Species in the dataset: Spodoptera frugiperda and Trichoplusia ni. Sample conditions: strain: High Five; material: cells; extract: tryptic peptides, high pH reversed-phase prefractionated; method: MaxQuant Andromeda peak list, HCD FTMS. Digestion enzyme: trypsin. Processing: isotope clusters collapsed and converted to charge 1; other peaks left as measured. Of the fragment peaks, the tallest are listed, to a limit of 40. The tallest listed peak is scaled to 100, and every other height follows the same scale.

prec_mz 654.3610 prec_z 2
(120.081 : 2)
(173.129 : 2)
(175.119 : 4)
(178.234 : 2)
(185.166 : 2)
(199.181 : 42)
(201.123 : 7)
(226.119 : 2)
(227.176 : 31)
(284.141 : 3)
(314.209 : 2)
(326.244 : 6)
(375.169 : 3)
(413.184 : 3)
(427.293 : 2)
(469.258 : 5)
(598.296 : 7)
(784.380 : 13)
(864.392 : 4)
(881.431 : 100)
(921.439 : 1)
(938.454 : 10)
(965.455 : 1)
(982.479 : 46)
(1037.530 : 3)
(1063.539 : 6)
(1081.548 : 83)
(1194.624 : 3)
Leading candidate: LIVTPWEFFR (confidence 99%)
Modifications: none | Molecular formula: C66H94N14O14 | Theoretical neutral mass: 1306.7074 Da | Mass error: +0.0 ppm | Intensity explained: 93% | Cleavages seen: 8 of 9 | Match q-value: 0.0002 | Neutral mass: 1306.707 Da | Order taken from the database: none
Peak labels:
(120.081 : 2) (immonium F)
(173.129 : 2) (internal-VT-CO)
(175.119 : 4) (y1)
(178.234 : 2) (n/a)
(185.166 : 2) (n/a)
(199.181 : 42) (a2)
(201.123 : 7) (internal-VT)
(226.119 : 2) (n/a)
(227.176 : 31) (b2)
(284.141 : 3) (internal-PW)
(314.209 : 2) (internal-IVT)
(326.244 : 6) (b3)
(375.169 : 3) (n/a)
(413.184 : 3) (internal-PWE)
(427.293 : 2) (b4)
(469.258 : 5) (y3)
(598.296 : 7) (y4)
(784.380 : 13) (y5)
(864.392 : 4) (n/a)
(881.431 : 100) (y6)
(921.439 : 1) (n/a)
(938.454 : 10) (n/a)
(965.455 : 1) (y7-NH3)
(982.479 : 46) (y7)
(1037.530 : 3) (n/a)
(1063.539 : 6) (y8-H2O)
(1081.548 : 83) (y8)
(1194.624 : 3) (y9)